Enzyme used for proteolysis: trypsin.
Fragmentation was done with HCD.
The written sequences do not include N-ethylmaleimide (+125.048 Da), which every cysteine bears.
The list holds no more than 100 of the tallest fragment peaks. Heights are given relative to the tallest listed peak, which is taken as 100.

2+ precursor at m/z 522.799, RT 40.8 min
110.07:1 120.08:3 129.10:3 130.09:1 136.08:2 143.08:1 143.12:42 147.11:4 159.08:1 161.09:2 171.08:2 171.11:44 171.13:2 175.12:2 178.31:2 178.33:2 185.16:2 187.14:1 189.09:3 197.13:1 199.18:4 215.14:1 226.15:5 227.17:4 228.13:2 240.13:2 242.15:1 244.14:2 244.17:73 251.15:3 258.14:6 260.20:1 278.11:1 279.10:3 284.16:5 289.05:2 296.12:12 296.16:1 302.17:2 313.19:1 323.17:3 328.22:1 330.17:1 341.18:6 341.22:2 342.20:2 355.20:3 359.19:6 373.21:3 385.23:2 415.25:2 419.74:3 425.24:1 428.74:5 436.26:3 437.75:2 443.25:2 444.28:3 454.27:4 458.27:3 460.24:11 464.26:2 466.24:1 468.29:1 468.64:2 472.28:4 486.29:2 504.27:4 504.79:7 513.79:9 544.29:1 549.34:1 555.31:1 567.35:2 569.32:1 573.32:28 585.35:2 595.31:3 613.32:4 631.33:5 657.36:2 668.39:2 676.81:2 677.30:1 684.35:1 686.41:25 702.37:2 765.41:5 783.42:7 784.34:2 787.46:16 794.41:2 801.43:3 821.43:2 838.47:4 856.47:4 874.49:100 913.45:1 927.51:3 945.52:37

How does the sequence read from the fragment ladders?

Neutral precursor mass: 1043.583 Da, from m/z 522.799 at charge 2+.

From a start of water plus a proton (19.018), the y ions read from the C-terminal end:
y1 147.11: +128.09 = K
y2 244.17: +97.06 = P
y4 460.24: +216.07 = possibly D + T, or E + S
y5 573.32: +113.08 = L/I
y7 787.46: +214.14 = possibly L/I + T
y8 874.49: +87.03 = S
y9 945.52: +71.03 = A
Subtract the last y ion from the whole peptide (MH+): 99.07 = V

b series, read from the N-terminus, beginning at a proton (1.007):
b2 171.11: +170.10 = possibly A + V, or G + L/I
b3 258.14: +87.03 = S
b4 359.19: +101.05 = T
b5 472.28: +113.09 = L/I
b6 585.35: +113.07 = L/I
b7 686.41: +101.06 = T
b8 801.43: +115.02 = D
From the final b ion to the whole peptide (MH+ minus water): 225.15 = possibly K + P

It matches VASTLLTDPK, which is 1043.586 Da by calculation. The mass differences alone cannot distinguish L from I.

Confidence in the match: 99%
Explained peaks:
129.10,y1-H2O
130.09,y1-NH3
143.12,a2
147.11,y1
159.08,internal AS
161.09,internal ST-CO
171.08,internal ST-H2O
171.11,b2
187.14,internal TL-CO
189.09,internal ST
197.13,internal TL-H2O
199.18,internal LL-CO
215.14,internal TL
226.15,y2-H2O
227.17,internal LL
240.13,b3-H2O
244.17,y2
258.14,b3
284.16,internal STL-H2O
302.17,internal STL
328.22,internal TLL
330.17,internal LTD
341.18,b4-H2O
359.19,b4
373.21,internal ASTL
385.23,y7-H2O^2
415.25,internal STLL
428.74,y8-H2O^2
437.75,y8^2
443.25,internal LLTD
444.28,a5
454.27,b5-H2O
460.24,y4
464.26,y9-H2O^2
472.28,b5
513.79,p-H2O^2
555.31,y5-H2O
567.35,b6-H2O
573.32,y5
585.35,b6
668.39,b7-H2O
686.41,b7
783.42,b8-H2O
787.46,y7
801.43,b8
856.47,y8-H2O
874.49,y8
927.51,y9-H2O
945.52,y9